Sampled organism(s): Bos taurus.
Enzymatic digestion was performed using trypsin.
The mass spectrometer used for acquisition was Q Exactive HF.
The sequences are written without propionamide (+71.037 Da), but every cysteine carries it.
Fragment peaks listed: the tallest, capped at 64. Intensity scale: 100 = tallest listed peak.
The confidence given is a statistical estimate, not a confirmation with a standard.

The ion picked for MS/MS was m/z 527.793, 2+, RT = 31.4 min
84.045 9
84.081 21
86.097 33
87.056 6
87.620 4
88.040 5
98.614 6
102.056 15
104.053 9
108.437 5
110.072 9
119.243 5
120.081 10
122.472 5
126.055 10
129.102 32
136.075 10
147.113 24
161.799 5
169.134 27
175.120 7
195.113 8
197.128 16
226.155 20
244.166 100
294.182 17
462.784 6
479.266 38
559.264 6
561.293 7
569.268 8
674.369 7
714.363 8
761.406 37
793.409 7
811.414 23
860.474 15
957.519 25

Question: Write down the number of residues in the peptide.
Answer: The peptide is 10 residues long.

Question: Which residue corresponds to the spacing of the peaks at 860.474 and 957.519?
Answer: Taking the difference yields 97.045, in agreement with proline (P), residue mass 97.053.

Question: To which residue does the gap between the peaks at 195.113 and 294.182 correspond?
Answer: Delta = 99.069; match: valine (V) (residue mass 99.068).

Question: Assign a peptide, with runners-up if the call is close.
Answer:
  PPVSLSTEPK - firm

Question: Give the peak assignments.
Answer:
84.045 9 imm(E-H2O)
84.081 21 imm(K-NH3)
86.097 33 imm(L/I)
87.056 6 ?
87.620 4 ?
88.040 5 ?
98.614 6 ?
102.056 15 imm(E)
104.053 9 ?
108.437 5 ?
110.072 9 ?
119.243 5 ?
120.081 10 ?
122.472 5 ?
126.055 10 ?
129.102 32 y(1)-H2O
136.075 10 ?
147.113 24 y(1)
161.799 5 ?
169.134 27 PV-CO internal
175.120 7 ?
195.113 8 b(2)
197.128 16 PV internal
226.155 20 y(2)-H2O
244.166 100 y(2)
294.182 17 b(3)
462.784 6 ?
479.266 38 y(9)^2+
559.264 6 ?
561.293 7 y(5)
569.268 8 ?
674.369 7 y(6)
714.363 8 ?
761.406 37 y(7)
793.409 7 b(8)-H2O
811.414 23 b(8)
860.474 15 y(8)
957.519 25 y(9)

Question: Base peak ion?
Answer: m/z: 244.166 | Ion: y(2) | Description: the last 2 residues (PK), charge 1+

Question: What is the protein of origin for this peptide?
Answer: Solute carrier family 23 member 1 (SLC23A1, A0AAA9TVF2), residues 62 to 71.